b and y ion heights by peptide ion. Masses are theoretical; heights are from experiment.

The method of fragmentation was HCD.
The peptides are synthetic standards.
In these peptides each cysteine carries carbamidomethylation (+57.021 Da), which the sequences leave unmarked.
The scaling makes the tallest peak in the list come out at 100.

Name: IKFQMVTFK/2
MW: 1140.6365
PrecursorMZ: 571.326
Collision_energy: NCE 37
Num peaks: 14
147.113 51 y1+
242.186 25 b2+
294.181 44 y2+
389.255 15 b3+
395.229 80 y3+
494.297 32 y4+
514.784 35 y8++
625.338 40 y5+
648.354 2 b5+
747.422 1 b6+
753.396 30 y6+
848.470 2 b7+
900.465 100 y7+
1028.560 12 y8+

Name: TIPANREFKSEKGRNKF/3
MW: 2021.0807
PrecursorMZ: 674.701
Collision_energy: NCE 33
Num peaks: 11
215.139 6 b2+
483.262 3 y8++
620.844 2 y10++
621.347 5 y5+
701.378 1 b12++
749.442 3 y6+
820.437 1 y13++
855.955 3 y14++
878.484 1 y7+
904.482 100 y15++
965.516 3 y8+

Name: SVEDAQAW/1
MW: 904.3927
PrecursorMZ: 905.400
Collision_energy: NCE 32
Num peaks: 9
187.108 100 b2+
205.097 60 y1+
276.134 26 y2+
316.150 35 b3+
404.193 17 y3+
431.177 74 b4+
502.214 91 b5+
630.273 25 b6+
701.310 47 b7+